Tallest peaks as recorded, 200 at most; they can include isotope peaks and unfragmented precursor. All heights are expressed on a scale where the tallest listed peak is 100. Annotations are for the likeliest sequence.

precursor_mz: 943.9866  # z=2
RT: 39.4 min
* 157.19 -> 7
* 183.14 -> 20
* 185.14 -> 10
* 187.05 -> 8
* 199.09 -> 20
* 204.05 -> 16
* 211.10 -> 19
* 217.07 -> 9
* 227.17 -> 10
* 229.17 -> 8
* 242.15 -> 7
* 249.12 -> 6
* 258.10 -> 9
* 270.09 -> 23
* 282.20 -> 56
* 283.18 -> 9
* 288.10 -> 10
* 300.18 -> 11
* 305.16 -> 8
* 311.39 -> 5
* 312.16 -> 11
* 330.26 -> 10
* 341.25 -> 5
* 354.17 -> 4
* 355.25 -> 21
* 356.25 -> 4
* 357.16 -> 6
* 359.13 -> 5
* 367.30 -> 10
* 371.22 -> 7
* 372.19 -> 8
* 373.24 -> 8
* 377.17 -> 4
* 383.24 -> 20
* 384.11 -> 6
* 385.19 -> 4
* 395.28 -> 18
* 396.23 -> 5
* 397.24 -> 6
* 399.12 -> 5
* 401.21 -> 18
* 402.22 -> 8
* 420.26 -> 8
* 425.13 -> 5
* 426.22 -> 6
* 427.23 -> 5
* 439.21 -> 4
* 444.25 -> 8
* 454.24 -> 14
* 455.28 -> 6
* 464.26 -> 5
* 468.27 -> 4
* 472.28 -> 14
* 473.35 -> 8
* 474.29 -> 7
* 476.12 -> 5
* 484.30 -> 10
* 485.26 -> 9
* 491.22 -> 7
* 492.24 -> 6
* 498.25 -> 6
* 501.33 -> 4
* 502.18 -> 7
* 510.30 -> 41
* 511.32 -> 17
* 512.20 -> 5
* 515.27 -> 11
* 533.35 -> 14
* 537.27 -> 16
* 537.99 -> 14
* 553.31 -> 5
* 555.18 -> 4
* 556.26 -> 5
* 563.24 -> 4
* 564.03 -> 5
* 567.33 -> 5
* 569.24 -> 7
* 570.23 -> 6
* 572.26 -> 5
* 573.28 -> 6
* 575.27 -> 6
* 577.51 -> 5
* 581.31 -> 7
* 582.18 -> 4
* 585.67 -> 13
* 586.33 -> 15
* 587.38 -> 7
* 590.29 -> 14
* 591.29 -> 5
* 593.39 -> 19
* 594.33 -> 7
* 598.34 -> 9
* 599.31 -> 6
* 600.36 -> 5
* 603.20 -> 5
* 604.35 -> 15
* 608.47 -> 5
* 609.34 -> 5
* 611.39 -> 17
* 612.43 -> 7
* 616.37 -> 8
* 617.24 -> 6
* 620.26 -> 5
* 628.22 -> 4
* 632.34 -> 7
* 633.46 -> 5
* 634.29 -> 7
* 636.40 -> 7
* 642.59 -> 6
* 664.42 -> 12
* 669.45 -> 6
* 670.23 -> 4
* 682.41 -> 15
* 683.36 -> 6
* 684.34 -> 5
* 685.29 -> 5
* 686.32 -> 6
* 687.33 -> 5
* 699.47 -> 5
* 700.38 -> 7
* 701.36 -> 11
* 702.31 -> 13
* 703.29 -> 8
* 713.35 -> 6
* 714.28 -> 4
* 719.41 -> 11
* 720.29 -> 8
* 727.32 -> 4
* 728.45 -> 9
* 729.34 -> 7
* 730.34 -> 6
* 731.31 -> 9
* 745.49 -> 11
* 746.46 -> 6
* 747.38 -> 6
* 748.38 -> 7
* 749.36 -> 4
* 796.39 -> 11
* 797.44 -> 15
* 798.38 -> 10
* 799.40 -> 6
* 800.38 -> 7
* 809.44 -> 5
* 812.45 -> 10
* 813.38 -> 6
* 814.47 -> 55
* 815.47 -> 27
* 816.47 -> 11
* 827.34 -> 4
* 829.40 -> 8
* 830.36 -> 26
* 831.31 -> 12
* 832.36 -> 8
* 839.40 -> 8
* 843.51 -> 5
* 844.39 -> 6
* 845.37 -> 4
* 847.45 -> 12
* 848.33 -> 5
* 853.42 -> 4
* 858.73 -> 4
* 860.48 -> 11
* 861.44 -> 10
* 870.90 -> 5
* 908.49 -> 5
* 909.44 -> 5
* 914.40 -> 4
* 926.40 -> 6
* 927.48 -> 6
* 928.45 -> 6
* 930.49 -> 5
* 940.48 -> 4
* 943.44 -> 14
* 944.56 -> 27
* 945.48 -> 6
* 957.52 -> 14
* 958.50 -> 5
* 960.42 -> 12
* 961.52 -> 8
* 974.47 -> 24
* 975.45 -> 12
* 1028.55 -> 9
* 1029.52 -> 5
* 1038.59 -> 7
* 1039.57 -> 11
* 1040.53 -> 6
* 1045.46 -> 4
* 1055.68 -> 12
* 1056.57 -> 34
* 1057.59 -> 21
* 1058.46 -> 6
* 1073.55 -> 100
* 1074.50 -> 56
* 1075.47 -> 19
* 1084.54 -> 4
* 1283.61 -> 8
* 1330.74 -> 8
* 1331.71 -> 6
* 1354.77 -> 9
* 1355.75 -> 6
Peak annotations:
ion	m/z
y2 +AN	204.05
y3 +T	305.16
y4 +D	420.26
y5 +L	533.35
y6 +A	604.35
y8 +PI	814.47
b2 +IL	227.17
b3 +Q	355.25
b4 +E	484.30
b5 +N	598.34
b6 +F	745.49
b7 +D	860.48
b8 +N	974.47
b9 +V	1073.55
b11 +PI	1283.61
b12 +A	1354.77
y2-NH3	187.05
y3-NH3	288.10
y5-H2O	515.27
y6-H2O	586.33
y7-NH3	700.38
y8-H2O	796.39
y8-NH3	797.44
b5-NH3	581.31
b6-H2O	727.32
b6-NH3	728.45
b9-NH3	1056.57
b3 13C	356.25
y6-H2O 13C	587.38
b6 13C	746.46
y8-NH3 13C	798.38
y8 13C	815.47
b8 13C	975.45
b9-NH3 13C	1057.59
b9 13C	1074.50
b12 13C	1355.75
Best match: ILQENFDNVPIALDTAN (confidence 45%); alternatively LLQENFDNVPIALDTAN (confidence 45%)
Mass alone cannot separate the I and L versions.

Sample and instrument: Proteolysis: trypsin. Acquisition details: instrument Orbitrap Fusion Lumos, fragmentation HCD. The fragment scans are low resolution (about ±0.5 m/z).